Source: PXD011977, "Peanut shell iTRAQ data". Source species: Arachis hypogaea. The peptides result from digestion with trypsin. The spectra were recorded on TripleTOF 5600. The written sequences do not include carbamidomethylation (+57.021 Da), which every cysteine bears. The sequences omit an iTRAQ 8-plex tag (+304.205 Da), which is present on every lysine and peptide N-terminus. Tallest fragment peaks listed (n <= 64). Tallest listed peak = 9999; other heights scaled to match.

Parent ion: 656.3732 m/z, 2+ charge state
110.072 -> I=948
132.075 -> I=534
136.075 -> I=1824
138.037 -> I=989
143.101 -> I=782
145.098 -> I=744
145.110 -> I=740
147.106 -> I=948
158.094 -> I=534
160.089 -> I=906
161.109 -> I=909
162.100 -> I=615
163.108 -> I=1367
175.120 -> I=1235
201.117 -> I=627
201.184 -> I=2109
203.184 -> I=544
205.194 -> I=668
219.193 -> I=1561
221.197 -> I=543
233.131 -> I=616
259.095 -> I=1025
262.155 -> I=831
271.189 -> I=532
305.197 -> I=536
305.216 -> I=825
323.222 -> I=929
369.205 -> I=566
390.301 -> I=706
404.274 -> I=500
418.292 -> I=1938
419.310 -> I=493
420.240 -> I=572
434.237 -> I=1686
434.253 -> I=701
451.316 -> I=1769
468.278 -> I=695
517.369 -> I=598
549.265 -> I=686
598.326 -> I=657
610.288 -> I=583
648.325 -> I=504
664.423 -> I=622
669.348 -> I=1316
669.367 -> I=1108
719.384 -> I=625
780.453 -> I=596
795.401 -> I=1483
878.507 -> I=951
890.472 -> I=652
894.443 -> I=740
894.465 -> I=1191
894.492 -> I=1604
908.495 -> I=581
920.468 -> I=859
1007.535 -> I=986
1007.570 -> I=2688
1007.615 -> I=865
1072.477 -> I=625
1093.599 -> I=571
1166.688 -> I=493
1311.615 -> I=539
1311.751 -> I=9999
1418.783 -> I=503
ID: LVFVDTASR - confident, 99%
Mods: only the fixed ones; Monoisotopic mass: 1310.7501 Da; Precursor neutral mass: 1310.732 Da
What each peak is: 158.094 is y1-NH3, 175.120 is y1, 262.155 is y2, 305.216 is tag ion, 390.301 is a1, 418.292 is b1, 434.237 is y4, 517.369 is b2, 549.265 is y5, 648.325 is y6, 664.423 is b3, 795.401 is y7, 894.465 is y8